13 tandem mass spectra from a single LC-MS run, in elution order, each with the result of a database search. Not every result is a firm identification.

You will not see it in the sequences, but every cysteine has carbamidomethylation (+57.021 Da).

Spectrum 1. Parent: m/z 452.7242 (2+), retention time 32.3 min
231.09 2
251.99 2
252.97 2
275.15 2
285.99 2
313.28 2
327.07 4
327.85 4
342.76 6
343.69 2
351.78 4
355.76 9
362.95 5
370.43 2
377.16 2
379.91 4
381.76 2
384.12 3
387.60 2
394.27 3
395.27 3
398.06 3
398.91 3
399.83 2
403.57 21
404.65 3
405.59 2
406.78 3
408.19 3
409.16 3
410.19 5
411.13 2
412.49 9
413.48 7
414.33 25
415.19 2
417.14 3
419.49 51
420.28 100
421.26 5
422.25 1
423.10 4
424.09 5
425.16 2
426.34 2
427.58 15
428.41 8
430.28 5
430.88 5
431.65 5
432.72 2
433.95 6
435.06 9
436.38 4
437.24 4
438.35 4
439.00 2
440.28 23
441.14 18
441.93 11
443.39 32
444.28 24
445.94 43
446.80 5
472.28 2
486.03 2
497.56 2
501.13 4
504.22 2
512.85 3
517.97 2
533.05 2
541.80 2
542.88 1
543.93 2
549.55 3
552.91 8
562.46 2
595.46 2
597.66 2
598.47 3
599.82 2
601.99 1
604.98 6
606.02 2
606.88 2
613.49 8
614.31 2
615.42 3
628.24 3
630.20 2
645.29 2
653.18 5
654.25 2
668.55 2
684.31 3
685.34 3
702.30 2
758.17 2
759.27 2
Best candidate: no confident match

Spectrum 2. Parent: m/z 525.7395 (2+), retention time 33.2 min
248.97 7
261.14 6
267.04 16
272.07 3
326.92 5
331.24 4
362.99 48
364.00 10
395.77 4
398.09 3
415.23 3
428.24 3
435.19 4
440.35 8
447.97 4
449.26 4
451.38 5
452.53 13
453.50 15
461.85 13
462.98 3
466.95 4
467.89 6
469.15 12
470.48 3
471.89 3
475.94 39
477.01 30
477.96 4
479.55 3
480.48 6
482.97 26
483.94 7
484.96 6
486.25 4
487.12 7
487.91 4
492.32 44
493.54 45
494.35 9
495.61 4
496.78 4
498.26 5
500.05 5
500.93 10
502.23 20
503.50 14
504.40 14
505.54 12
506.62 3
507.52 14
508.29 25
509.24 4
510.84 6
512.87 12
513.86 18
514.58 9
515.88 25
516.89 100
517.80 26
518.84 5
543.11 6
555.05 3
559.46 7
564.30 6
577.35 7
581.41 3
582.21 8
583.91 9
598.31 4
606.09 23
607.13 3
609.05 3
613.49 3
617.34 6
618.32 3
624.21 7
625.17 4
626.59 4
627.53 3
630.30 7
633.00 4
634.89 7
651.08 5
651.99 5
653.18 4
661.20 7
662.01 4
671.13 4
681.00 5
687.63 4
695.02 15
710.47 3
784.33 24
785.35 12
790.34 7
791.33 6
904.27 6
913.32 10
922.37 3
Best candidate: HEWEAHNK - 95%
Chemical formula: C46H63N15O14; Error: -3.3 ppm; Share of listed intensity explained: 21%; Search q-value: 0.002; Protein: Spectrin beta chain, non-erythrocytic 1 (Sptbn1, Q62261)
Fragment matches: b2-H2O+ 248.97 | y2+ 261.14 | b2+ 267.04 | y3+ 398.09 | b3-H2O+ 435.19 | y4+ 469.15 | parent-H2O++ 516.89 | b4+ 582.21 | y5+ 598.31 | y6+ 784.33 | y6+ isotope 785.35 | b6+ 790.34 | b7+ 904.27 | y7+ 913.32

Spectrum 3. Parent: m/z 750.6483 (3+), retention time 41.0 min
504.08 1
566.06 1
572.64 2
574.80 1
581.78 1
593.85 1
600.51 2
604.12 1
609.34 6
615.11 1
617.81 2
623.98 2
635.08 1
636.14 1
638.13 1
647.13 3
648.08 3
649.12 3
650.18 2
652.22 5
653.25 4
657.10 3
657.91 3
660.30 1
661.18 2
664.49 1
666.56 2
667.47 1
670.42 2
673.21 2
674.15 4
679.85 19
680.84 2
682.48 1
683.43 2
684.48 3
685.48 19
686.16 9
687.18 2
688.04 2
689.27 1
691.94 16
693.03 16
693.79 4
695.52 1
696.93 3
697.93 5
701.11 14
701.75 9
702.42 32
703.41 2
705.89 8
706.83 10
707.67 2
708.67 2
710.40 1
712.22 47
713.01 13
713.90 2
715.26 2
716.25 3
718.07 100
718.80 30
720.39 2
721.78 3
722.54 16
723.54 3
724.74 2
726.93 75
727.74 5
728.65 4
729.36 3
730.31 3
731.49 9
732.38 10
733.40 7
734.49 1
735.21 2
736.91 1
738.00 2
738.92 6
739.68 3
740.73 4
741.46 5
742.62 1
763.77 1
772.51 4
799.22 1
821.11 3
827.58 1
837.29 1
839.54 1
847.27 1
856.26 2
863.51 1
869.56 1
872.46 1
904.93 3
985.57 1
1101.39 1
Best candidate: unidentified

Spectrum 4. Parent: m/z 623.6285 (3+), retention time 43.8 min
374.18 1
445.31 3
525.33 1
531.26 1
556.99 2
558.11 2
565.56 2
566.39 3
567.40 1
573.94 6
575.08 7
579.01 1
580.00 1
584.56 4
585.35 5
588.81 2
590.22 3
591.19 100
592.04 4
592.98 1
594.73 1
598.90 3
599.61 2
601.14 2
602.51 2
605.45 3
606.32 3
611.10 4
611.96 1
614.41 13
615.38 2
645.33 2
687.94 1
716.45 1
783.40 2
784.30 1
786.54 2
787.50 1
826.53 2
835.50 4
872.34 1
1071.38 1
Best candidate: unidentified

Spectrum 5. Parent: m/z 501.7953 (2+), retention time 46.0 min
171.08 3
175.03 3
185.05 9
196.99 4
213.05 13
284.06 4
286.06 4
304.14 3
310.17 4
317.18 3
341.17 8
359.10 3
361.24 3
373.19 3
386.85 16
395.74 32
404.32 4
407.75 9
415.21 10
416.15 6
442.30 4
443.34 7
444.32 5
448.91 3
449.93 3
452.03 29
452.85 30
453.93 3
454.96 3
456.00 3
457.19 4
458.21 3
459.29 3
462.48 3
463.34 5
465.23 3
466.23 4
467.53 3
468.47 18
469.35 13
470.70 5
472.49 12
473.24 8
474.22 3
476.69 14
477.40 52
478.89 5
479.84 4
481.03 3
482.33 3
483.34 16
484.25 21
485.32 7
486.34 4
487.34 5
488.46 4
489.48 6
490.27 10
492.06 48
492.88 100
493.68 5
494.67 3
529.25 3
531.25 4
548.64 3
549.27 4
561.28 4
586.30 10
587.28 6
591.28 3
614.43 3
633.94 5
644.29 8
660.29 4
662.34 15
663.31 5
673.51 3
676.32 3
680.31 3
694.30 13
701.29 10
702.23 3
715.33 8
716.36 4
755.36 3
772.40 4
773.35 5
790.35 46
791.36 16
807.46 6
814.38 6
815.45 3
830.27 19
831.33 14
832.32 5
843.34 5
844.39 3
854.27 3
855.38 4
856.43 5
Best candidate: LVQTAELTK - 90%
Chemical formula: C44H79N11O15; Error: +0.3 ppm; Share of listed intensity explained: 34%; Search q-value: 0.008
Fragment matches: a2+ 185.05 | b2+ 213.05 | b3+ 341.17 | y3+ 361.24 | y7-H2O++ 386.85 | y7++ 395.74 | b4+ 442.30 | y4+ 490.27 | parent-H2O++ 492.88 | y5+ 561.28 | y6-H2O+ 644.29 | y6+ 662.34 | y6+ isotope 663.31 | b7+ 755.36 | y7-H2O+ 772.40 | y7+ 790.35 | y7+ isotope 791.36 | b8+ 856.43

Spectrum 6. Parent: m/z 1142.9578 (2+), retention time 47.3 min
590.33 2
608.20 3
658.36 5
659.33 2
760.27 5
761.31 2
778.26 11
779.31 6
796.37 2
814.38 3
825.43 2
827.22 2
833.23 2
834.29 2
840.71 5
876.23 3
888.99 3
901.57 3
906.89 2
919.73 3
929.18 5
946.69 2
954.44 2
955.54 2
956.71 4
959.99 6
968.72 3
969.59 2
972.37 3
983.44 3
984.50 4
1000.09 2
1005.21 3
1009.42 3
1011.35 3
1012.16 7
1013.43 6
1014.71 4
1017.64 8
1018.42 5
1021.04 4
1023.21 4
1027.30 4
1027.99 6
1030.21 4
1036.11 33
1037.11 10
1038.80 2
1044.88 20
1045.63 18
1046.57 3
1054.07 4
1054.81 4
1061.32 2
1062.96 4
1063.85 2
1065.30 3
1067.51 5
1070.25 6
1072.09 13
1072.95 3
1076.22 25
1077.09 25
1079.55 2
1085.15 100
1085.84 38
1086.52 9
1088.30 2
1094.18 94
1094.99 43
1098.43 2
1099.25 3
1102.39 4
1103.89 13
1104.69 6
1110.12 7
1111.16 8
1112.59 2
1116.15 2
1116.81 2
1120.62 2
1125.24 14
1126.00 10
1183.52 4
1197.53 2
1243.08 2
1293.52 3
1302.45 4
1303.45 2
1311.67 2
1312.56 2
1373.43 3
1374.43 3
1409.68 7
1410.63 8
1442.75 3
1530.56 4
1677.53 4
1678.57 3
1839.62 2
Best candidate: NHPGSDTS[Phospho]PEAEASS[Phospho]GGGGVALK - 65%; alternatively NHPGSDTS[Phospho]PEAEAS[Phospho]SGGGGVALK - 20%; alternatively NHPGSDT[Phospho]SPEAEASS[Phospho]GGGGVALK - 5%
Protein: Large neutral amino acids transporter small subunit 2 (Slc7a8, Q9QXW9)
Fragment matches (top candidate): b6-H2O+ 590.33 | b6+ 608.20 | y8+ 658.36 | y8+ isotope 659.33 | b8-H3PO4+ 778.26 | b8-H3PO4+ isotope 779.31 | y10-H3PO4+ 814.38 | y9+ 825.43 | b8+ 876.23 | y11+ 983.44 | y21++ 1017.64 | y22++ 1085.84 | parent-H3PO4++ 1094.18 | b10+ 1102.39 | y13+ 1183.52 | b12+ 1302.45 | b12+ isotope 1303.45 | y15-H3PO4+ 1311.67 | b13+ 1373.43 | b13+ isotope 1374.43 | y15+ 1409.68 | y17+ 1677.53 | y17+ isotope 1678.57

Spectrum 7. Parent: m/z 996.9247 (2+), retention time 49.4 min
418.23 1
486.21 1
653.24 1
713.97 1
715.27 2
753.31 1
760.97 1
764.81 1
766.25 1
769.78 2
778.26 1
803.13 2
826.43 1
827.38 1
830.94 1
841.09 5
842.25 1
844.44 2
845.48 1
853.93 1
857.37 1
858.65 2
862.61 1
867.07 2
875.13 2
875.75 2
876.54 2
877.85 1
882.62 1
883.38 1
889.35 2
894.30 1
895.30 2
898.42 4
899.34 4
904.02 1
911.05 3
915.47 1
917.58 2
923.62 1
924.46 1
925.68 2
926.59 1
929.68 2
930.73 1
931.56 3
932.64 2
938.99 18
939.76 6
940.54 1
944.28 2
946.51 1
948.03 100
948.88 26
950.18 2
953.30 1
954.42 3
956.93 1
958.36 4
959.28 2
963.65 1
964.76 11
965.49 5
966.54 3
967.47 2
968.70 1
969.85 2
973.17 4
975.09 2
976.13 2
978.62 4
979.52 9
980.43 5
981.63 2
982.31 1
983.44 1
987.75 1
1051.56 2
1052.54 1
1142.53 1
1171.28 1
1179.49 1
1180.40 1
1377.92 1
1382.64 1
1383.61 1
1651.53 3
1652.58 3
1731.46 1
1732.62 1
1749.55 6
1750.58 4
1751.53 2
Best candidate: TAS[Phospho]ETRSEGSEYEEIPK - 55%; alternatively TASETRS[Phospho]EGSEYEEIPK - 20%; alternatively TASET[Phospho]RSEGSEYEEIPK - 10%; alternatively T[Phospho]ASETRSEGSEYEEIPK - 5%
Protein: Protein PRRC2A (Prrc2a, Q7TSC1)
Fragment matches (top candidate): b7-H3PO4+ 715.27 | b14-H3PO4++ 769.78 | b16-H3PO4++ 875.13 | y15++ 911.05 | parent-H3PO4++ 948.03 | b15-H3PO4+ 1651.53 | b15-H3PO4+ isotope 1652.58 | b15+ 1749.55 | b15+ isotope 1750.58

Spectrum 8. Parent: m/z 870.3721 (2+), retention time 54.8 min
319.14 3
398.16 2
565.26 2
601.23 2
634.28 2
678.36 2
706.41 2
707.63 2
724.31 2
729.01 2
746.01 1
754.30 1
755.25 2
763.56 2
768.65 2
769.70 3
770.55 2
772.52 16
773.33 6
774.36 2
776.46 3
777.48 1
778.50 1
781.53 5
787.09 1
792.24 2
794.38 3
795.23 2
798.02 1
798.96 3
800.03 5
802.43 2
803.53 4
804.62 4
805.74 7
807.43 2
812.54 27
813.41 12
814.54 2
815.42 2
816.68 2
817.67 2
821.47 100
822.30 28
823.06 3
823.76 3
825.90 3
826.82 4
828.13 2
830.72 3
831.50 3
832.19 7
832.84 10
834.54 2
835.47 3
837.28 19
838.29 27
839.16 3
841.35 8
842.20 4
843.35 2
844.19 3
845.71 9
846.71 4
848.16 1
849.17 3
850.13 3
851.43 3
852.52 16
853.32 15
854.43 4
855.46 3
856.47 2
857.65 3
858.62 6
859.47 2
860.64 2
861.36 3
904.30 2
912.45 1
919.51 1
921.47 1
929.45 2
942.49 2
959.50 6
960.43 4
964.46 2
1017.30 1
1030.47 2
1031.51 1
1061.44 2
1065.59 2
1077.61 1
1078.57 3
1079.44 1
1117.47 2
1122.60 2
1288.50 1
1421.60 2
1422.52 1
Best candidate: S[Phospho]RTAS[Phospho]LTSAASIDGSR - 50%; alternatively SRT[Phospho]AS[Phospho]LTSAASIDGSR - 30%
Fragment matches (top candidate): y3+ 319.14 | b4-H3PO4+ 398.16 | b5-H3PO4+ 565.26 | b6-H3PO4+ 678.36 | parent-H3PO4++ 821.47

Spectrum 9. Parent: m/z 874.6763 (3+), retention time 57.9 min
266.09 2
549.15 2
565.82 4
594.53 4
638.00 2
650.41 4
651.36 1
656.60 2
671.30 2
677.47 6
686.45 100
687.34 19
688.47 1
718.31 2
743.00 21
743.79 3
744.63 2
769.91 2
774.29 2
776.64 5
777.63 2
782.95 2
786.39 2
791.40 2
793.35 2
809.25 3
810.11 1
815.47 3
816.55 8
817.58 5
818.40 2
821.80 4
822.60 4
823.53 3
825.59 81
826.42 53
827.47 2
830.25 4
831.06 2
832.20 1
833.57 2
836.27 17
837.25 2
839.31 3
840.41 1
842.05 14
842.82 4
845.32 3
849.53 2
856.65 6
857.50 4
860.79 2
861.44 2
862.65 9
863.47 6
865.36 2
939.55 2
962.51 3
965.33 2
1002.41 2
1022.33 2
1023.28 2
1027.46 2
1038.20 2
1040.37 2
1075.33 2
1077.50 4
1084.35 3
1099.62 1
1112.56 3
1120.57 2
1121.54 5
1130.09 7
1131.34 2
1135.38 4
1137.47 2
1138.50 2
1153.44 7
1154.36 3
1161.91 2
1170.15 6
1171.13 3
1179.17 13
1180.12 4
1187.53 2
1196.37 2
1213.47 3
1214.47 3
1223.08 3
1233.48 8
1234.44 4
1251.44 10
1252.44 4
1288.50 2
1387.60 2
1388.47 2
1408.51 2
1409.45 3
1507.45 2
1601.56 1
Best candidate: T[Phospho]LS[Phospho]QSSESGTLPSGPPGHTM[Oxidation]EVSC - 20%; alternatively TLSQS[Phospho]S[Phospho]ESGTLPSGPPGHTM[Oxidation]EVSC - 20%; alternatively TLS[Phospho]QS[Phospho]SESGTLPSGPPGHTM[Oxidation]EVSC - 10%; alternatively TLS[Phospho]QSS[Phospho]ESGTLPSGPPGHTM[Oxidation]EVSC - 10%
Fragment matches (top candidate): y10++ 565.82 | y13++ 686.45 | b13++ 718.31 | y14++ 743.00 | y16++ 821.80 | parent-H3PO4+++ 842.05 | b10-H3PO4+ 1040.37 | b22-H3PO4++ 1130.09 | b10+ 1138.50 | b11-H3PO4+ 1153.44 | b11-H3PO4+ isotope 1154.36 | b22++ 1179.17 | b11-H2O+ 1233.48 | b11+ 1251.44 | b11+ isotope 1252.44

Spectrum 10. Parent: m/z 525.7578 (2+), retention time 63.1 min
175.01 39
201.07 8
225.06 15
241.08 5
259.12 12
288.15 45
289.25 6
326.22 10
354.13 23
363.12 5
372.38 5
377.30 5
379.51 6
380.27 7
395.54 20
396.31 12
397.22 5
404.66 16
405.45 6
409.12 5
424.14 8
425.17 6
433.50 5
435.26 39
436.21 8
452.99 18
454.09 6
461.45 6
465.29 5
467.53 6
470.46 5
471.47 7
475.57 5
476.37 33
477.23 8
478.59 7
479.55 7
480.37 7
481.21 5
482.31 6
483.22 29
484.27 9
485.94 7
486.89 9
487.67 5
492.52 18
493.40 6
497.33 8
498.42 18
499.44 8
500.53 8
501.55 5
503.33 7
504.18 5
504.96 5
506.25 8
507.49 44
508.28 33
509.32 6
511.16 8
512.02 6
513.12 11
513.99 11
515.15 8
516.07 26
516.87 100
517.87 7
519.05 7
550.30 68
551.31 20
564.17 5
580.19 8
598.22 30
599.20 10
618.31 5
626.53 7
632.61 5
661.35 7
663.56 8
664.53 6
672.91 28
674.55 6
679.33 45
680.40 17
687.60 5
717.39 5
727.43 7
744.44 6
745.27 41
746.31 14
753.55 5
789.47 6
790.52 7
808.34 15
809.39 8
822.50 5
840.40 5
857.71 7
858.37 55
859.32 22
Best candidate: ELEEDFIR - 99%
Chemical formula: C46H71N11O17; Error: -1.8 ppm; Share of listed intensity explained: 50%; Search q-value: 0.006; Protein: Coactosin-like protein (Cotl1, Q9CQI6)
Fragment matches: y1+ 175.01 | b2-H2O+ 225.06 | y2+ 288.15 | b3-H2O+ 354.13 | y6++ 404.66 | y3+ 435.26 | y3+ isotope 436.21 | b4-H2O+ 483.22 | b4-H2O+ isotope 484.27 | parent-H2O++ 516.87 | y4+ 550.30 | y4+ isotope 551.31 | b5-H2O+ 598.22 | b5-H2O+ isotope 599.20 | y5-H2O+ 661.35 | y5+ 679.33 | y5+ isotope 680.40 | b6-H2O+ 745.27 | b6-H2O+ isotope 746.31 | y6+ 808.34 | y6+ isotope 809.39 | b7-H2O+ 858.37 | b7-H2O+ isotope 859.32

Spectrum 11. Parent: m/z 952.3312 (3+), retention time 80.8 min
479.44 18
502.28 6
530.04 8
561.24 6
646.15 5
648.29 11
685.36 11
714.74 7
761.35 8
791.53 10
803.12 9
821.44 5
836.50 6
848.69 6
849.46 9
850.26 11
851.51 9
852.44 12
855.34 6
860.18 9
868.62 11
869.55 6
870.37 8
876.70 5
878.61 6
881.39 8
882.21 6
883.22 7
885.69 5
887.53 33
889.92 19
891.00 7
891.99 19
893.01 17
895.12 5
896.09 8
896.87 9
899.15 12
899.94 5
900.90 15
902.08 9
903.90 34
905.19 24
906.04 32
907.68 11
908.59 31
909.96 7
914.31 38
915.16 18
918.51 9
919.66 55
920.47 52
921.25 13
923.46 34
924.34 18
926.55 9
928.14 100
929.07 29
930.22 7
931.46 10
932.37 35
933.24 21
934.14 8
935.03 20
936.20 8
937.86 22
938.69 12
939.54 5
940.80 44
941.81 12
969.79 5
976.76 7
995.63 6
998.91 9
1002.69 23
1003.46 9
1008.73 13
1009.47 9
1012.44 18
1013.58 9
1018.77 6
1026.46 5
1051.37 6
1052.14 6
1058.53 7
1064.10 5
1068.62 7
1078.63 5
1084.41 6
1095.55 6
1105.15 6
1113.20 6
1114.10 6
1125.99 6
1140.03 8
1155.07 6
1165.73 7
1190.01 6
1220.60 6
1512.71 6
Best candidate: no reliable match

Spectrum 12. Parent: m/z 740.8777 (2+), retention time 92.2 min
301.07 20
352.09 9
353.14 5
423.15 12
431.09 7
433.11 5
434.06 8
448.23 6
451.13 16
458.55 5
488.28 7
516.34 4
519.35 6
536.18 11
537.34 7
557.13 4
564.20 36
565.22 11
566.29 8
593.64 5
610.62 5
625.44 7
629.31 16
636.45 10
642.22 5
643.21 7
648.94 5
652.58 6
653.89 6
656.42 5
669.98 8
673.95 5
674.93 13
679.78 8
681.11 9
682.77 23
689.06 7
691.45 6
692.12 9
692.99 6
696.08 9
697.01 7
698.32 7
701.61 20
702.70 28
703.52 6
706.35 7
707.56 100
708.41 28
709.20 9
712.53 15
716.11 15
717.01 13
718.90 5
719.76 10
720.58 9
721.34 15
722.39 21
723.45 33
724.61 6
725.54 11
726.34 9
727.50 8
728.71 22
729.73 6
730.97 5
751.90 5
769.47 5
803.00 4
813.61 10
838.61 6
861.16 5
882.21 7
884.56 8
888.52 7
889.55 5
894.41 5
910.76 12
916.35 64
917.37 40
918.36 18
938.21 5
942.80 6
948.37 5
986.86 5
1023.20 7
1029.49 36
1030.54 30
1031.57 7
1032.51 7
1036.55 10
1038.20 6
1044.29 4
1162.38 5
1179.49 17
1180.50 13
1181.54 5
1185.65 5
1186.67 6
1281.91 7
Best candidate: not identified

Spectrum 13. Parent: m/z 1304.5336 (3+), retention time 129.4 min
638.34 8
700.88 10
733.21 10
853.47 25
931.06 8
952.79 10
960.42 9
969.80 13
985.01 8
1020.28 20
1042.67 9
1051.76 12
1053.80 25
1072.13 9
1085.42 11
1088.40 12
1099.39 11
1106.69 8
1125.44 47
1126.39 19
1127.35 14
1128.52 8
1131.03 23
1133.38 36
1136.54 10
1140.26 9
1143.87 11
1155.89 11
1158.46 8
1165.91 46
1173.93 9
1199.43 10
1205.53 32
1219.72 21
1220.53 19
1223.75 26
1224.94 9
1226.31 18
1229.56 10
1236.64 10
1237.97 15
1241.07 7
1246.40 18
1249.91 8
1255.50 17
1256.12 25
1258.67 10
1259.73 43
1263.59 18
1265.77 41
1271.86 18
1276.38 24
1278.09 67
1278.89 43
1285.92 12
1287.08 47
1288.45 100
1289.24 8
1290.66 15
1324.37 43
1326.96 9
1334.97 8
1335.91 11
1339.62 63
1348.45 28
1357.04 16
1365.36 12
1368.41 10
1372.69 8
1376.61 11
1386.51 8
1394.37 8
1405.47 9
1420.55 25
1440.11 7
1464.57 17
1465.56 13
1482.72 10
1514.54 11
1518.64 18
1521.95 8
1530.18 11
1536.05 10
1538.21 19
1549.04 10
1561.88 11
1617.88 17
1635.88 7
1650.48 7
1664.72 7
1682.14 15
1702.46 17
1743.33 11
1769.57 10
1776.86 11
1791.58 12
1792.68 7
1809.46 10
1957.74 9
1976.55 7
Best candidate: no reliable match

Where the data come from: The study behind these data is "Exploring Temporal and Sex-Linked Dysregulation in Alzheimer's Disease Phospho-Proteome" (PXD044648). Organism: Mus musculus. Global hippocampal phosphoproteome profiling of the 5XFAD familial Alzheimer's disease mouse model versus wild-type mice across three ages (three, six and nine months) with equal numbers of males and females. These runs belong to the nine-month time point. Sample conditions: material: hippocampus; time: 9 months of age; extract: TiO2-enriched phosphopeptides. Digestion of the proteins employed trypsin. Instrument = LTQ Orbitrap Elite; fragmentation = CID. Low-resolution MS/MS; allow 0.5 m/z on fragment masses.